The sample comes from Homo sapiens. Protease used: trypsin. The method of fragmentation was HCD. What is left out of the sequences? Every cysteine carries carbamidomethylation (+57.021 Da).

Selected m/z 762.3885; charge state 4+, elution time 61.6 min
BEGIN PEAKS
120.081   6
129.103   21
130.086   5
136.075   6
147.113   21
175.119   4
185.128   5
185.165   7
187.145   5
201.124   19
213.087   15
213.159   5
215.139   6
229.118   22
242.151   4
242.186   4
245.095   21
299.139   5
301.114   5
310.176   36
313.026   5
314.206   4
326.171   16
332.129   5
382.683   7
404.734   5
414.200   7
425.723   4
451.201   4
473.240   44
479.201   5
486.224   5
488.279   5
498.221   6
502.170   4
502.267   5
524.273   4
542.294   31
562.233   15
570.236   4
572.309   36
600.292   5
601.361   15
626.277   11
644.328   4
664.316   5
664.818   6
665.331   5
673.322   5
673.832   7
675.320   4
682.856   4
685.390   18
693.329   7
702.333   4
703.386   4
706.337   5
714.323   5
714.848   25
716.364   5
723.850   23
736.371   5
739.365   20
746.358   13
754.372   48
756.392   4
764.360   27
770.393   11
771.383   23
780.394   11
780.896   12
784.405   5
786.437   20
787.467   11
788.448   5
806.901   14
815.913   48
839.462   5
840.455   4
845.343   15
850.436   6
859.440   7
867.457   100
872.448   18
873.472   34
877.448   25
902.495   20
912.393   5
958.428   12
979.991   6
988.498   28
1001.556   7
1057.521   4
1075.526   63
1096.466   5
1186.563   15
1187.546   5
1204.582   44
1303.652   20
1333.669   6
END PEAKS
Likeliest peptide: KLQGDPDLPM[Oxidation]SFTLAIVESDSTIVYYK
Chance of being right: 99%
Chemical formula: C138H216N30O45S
Precursor error: -0.2 ppm
Bonds covered: 19 of 26
Protein match: tRNA-splicing endonuclease subunit Sen15 (TSEN15, Q8WW01)
Residues: 128-154
Organism: Homo sapiens
Neutral mass: 3045.525 Da
What each peak is: 120.081 (F immonium), 129.103 (y1-H2O+), 130.086 (y1-NH3+), 136.075 (Y immonium), 147.113 (y1+), 185.128 (internal LA), 185.165 (internal IV-CO), 187.145 (internal TL-CO), 201.124 (internal DL-CO), 213.087 (internal DP), 213.159 (internal IV), 215.139 (internal TL), 229.118 (internal DL), 242.151 (internal LQ), 242.186 (b2+), 245.095 (internal PM[Oxidation]), 301.114 (internal QGD), 310.176 (y2+), 314.206 (internal TIV), 326.171 (internal PDL), 332.129 (internal PM[Oxidation]S), 414.200 (internal LQGD), 425.723 (b8-NH3++), 473.240 (y3+), 542.294 (b5+), 572.309 (y4+), 664.316 (b12-H2O++), 664.818 (b12-NH3++), 673.322 (b12++), 685.390 (y5+), 693.329 (internal PM[Oxidation]SFTL), 714.848 (b13-H2O++), 723.850 (b13++), 736.371 (b7-H2O+), 754.372 (b7+), 771.383 (b14-H2O++), 780.394 (b14++), 780.896 (b14++ iso1), 786.437 (y6+), 806.901 (b15-H2O++), 815.913 (b15++), 839.462 (a8+), 850.436 (b8-NH3+), 867.457 (b8+), 872.448 (b16++), 873.472 (y7+), 988.498 (y8+), 1057.521 (y9-H2O+), 1075.526 (y9+), 1186.563 (y10-H2O+), 1187.546 (y10-NH3+), 1204.582 (y10+), 1303.652 (y11+)